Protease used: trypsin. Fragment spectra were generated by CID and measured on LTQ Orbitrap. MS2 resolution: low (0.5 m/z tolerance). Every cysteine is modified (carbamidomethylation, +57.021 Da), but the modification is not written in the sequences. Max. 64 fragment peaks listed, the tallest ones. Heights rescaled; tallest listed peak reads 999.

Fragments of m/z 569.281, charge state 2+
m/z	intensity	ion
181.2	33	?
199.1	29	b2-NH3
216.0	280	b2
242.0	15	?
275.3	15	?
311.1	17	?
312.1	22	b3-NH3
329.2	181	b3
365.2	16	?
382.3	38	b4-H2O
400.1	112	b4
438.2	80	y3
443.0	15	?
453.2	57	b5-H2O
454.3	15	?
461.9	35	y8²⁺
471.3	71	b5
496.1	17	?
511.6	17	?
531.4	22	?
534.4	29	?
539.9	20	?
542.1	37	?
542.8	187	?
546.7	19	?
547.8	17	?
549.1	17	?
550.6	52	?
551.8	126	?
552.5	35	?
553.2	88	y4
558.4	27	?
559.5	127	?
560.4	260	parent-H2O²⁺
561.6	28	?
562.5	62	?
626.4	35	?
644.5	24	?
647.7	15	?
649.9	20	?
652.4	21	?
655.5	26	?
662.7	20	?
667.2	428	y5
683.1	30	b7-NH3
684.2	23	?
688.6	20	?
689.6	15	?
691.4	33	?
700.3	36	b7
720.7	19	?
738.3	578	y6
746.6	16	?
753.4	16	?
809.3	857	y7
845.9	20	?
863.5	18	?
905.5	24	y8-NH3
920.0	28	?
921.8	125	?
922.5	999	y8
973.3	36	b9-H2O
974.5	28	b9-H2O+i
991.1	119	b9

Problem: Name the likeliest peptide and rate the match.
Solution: SQLAANDYQK (confidence 99%)

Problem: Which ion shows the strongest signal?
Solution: The ion observed at m/z 922.5 is y8. It represents the last 8 residues (LAANDYQK), charge 1+.